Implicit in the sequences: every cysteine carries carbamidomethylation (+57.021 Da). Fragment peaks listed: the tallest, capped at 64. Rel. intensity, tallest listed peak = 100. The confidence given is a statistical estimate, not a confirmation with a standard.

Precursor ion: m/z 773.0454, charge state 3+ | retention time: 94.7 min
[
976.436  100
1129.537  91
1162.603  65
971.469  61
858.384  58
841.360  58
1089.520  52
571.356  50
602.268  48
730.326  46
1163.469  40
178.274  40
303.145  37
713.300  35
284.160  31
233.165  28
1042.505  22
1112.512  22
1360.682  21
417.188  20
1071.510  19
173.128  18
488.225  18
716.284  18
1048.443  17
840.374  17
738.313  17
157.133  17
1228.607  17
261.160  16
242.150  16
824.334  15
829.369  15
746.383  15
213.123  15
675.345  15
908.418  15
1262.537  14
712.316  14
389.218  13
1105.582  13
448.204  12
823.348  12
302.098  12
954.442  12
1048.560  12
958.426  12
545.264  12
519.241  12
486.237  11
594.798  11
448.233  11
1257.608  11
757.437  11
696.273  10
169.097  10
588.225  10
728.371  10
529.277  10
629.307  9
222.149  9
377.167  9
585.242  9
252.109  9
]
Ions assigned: 303.145 [y2], 417.188 [y3], 488.225 [y4], 602.268 [y5], 730.326 [y6], 858.384 [y7], 971.469 [y8], 486.237 [y8++], 1042.505 [y9], 1129.537 [y10], 1228.607 [y11], 261.160 [b2], 389.218 [b3], 675.345 [b6], 746.383 [b7], 976.436 [b9], 1089.520 [b10], 585.242 [y5-NH3], 713.300 [y6-NH3], 841.360 [y7-NH3], 954.442 [y8-NH3], 1112.512 [y10-NH3], 529.277 [b5-H2O], 728.371 [b7-H2O], 958.426 [b9-H2O], 1071.510 [b10-H2O], 1257.608 [b12-H2O], 233.165 [a2], 242.150 [int(LQ)], 252.109 [int(NH)], 302.098 [int(ADD)]
Assignment: FLQGTQADDLVSAIQQNANHF
Probability: 0.99
Other candidates: none in contention
Chemical formula: C101H153N29O34
Calculated mass: 2316.1135 Da
Mass error: +0.4 ppm
Bond coverage: 15 of 20
From protein: DNA replication licensing factor MCM7 (MCM7, P38132)
Location: 93-113
Taxon: Saccharomyces cerevisiae
Neutral mass: 2316.114 Da
Termini: one end was not made by the enzyme

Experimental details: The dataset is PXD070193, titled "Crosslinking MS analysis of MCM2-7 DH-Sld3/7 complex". Derived from Saccharomyces cerevisiae. Proteins were proteolysed with trypsin. MS instrument: Orbitrap Fusion Lumos.